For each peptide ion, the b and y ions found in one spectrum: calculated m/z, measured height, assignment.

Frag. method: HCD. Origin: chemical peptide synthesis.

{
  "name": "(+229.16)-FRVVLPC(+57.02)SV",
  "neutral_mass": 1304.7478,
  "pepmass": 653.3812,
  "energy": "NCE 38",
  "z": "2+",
  "peak_list": [[551.326, 100, "b(7)(2+)"], [462.202, 93, "y(4)"], [844.561, 87, "b(5)"], [422.784, 73, "b(5)(2+)"], [471.310, 71, "b(6)(2+)"], [594.842, 47, "b(8)(2+)"], [205.118, 42, "y(2)"], [366.242, 41, "b(4)(2+)"], [731.477, 40, "b(4)"], [365.149, 34, "y(3)"], [533.340, 15, "b(2)"], [118.086, 12, "y(1)"], [575.286, 11, "y(5)"], [632.408, 9, "b(3)"], [1101.644, 9, "b(7)"], [377.239, 6, "b(1)"], [929.524, 4, "y(8)"], [1188.676, 2, "b(8)"]]
}

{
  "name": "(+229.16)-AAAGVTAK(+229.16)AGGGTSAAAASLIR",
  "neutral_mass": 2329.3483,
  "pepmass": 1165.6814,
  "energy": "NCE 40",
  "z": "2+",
  "peak_list": [[372.244, 100, "b(2)"], [500.303, 99, "b(4)"], [301.207, 95, "b(1)"], [1202.649, 75, "y(14)"], [599.371, 72, "b(5)"], [175.119, 69, "y(1)"], [443.282, 55, "b(3)"], [1131.612, 53, "y(13)"], [700.419, 46, "b(6)"], [850.988, 44, "b(16)(2+)"], [886.507, 39, "b(17)(2+)"], [1128.714, 30, "b(8)"], [771.456, 27, "b(7)"], [922.026, 25, "b(18)(2+)"], [772.468, 24, "y(8)"], [866.499, 23, "y(17)(2+)"], [701.430, 22, "y(7)"], [1731.991, 22, "y(17)"], [1015.581, 21, "y(21)(2+)"], [780.457, 19, "y(15)(2+)"], [559.356, 18, "y(5)"], [859.500, 18, "y(9)"], [815.470, 16, "b(15)(2+)"], [1074.590, 16, "y(12)"], [736.435, 15, "b(13)(2+)"], [815.976, 15, "y(16)(2+)"], [1630.944, 15, "y(16)"], [401.287, 14, "y(3)"], [965.542, 14, "b(19)(2+)"], [1559.907, 13, "y(15)"], [288.203, 11, "y(2)"], [1199.751, 11, "b(9)"], [488.319, 10, "y(4)"], [630.393, 10, "y(6)"], [944.544, 10, "y(19)(2+)"]]
}

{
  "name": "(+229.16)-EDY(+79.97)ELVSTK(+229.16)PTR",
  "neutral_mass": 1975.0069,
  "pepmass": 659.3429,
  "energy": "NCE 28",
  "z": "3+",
  "peak_list": [[459.782, 100, "y(6)(2+)"], [373.219, 50, "y(3)"], [565.858, 40, "y(8)(2+)"], [802.405, 36, "b(9)(2+)"], [751.895, 35, "y(10)(2+)"], [474.240, 31, "b(2)"], [509.316, 26, "y(7)(2+)"], [175.119, 23, "y(1)"], [846.312, 18, "b(4)"], [416.266, 17, "y(5)(2+)"], [365.742, 16, "y(4)(2+)"], [959.396, 13, "b(5)"], [1058.464, 13, "b(6)"], [359.213, 12, "b(1)"], [901.455, 12, "b(11)(2+)"], [809.408, 7, "y(11)(2+)"], [918.557, 4, "y(6)"], [630.380, 3, "y(9)(2+)"]]
}

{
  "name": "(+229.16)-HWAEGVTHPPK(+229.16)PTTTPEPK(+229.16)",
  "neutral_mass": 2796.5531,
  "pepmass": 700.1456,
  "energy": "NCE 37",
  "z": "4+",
  "peak_list": [[473.328, 100, "y(2)"], [367.229, 60, "b(1)"], [810.410, 40, "b(5)"], [700.386, 33, "b(15)(3+)"], [699.424, 31, "y(4)"], [753.388, 25, "b(4)"], [553.308, 23, "b(2)"], [376.276, 22, "y(1)"], [624.346, 20, "b(3)"], [909.478, 17, "b(6)"], [405.708, 16, "b(5)(2+)"], [277.158, 9, "b(2)(2+)"], [1010.526, 8, "b(7)"], [1099.620, 8, "y(8)"], [312.676, 7, "b(3)(2+)"], [825.995, 7, "y(11)(2+)"], [377.198, 5, "b(4)(2+)"], [777.469, 5, "y(10)(2+)"], [602.371, 4, "y(3)"], [728.942, 4, "y(9)(2+)"], [800.472, 4, "y(5)"], [237.168, 3, "y(2)(2+)"], [663.391, 3, "y(14)(3+)"], [901.519, 3, "y(6)"], [383.200, 2, "b(8)(3+)"], [1147.585, 2, "b(8)"], [1244.637, 2, "b(9)"], [455.243, 1, "b(6)(2+)"]]
}

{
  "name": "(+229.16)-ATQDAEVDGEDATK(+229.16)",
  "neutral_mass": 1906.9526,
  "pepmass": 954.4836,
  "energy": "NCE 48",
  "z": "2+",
  "peak_list": [[645.341, 100, "b(4)"], [301.207, 81, "b(1)"], [376.276, 39, "y(1)"], [402.255, 34, "b(2)"], [548.361, 27, "y(3)"], [716.378, 20, "b(5)"], [845.420, 19, "b(6)"], [530.314, 18, "b(3)"], [477.323, 17, "y(2)"], [849.452, 7, "y(6)"], [663.387, 6, "y(4)"], [1059.516, 4, "b(8)"], [964.478, 2, "y(7)"], [944.489, 1, "b(7)"]]
}

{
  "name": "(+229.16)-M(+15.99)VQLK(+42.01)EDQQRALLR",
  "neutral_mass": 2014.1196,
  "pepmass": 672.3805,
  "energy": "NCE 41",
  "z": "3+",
  "peak_list": [[175.119, 100, "y(1)"], [442.775, 71, "y(7)(2+)"], [472.324, 25, "y(4)"], [288.203, 16, "y(2)"], [401.287, 13, "y(3)"], [500.288, 12, "y(8)(2+)"], [377.206, 11, "b(1)"], [604.333, 7, "b(3)"], [819.968, 7, "y(13)(2+)"], [476.274, 6, "b(2)"], [378.746, 4, "y(6)(2+)"], [649.862, 4, "y(10)(2+)"], [706.404, 4, "y(11)(2+)"], [717.417, 4, "b(4)"], [884.542, 4, "y(7)"], [770.434, 3, "y(12)(2+)"], [314.716, 2, "y(5)(2+)"], [564.810, 2, "y(9)(2+)"], [1128.612, 1, "y(9)"]]
}

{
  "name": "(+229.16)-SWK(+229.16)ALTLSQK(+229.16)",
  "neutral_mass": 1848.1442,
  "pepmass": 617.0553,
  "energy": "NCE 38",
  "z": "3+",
  "peak_list": [[522.834, 100, "b(5)(2+)"], [573.358, 100, "b(6)(2+)"], [591.366, 90, "y(3)"], [466.292, 70, "b(4)(2+)"], [805.498, 50, "y(5)"], [376.276, 40, "y(1)"], [430.773, 40, "b(3)(2+)"], [629.900, 40, "b(7)(2+)"], [704.450, 40, "y(4)"], [317.202, 30, "b(1)"], [504.334, 30, "y(2)"], [673.416, 30, "b(8)(2+)"], [673.942, 30, "y(8)(2+)"], [766.982, 20, "y(9)(2+)"], [989.619, 20, "y(7)"], [737.445, 10, "b(9)(2+)"], [918.582, 10, "y(6)"]]
}

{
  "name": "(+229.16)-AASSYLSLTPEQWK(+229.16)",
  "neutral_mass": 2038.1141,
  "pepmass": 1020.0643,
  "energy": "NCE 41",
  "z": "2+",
  "peak_list": [[301.207, 100, "b(1)"], [376.276, 93, "y(1)"], [546.308, 80, "b(4)"], [372.244, 76, "b(2)"], [709.372, 67, "b(5)"], [459.276, 57, "b(3)"], [562.355, 55, "y(2)"], [916.509, 48, "y(5)"], [822.456, 41, "b(6)"], [909.488, 41, "b(7)"], [690.414, 22, "y(3)"], [1017.557, 9, "y(6)"], [1022.572, 8, "b(8)"], [1123.620, 7, "b(9)"], [819.456, 6, "y(4)"], [1217.673, 4, "y(8)"], [1130.641, 3, "y(7)"]]
}